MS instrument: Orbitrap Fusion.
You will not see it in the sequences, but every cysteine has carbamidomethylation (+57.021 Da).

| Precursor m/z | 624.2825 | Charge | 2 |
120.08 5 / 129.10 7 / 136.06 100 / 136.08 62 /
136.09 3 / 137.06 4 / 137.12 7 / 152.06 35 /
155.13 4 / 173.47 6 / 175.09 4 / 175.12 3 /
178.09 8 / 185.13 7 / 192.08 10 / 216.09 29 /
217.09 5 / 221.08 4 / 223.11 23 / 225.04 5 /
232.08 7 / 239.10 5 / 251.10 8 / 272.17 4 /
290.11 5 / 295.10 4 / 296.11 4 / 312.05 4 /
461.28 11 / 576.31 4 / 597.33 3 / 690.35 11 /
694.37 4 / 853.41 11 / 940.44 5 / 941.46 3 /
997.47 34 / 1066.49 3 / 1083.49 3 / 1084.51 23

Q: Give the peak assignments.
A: 136.08 is imm(Y); 185.13 is y1; 223.11 is a2; 251.10 is b2; 290.11 is b3-H2O; 461.28 is y3; 576.31 is y4; 690.35 is y5; 853.41 is y6; 940.44 is y7; 997.47 is y8; 1066.49 is y9-H2O; 1084.51 is y9

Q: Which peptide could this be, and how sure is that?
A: YSGSYNDYLR(+10.01), probability 99%

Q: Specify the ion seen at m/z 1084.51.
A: m/z 1084.51, ion y9, the last 9 residues (SGSYNDYLR), charge 1+.

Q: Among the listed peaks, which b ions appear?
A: b2.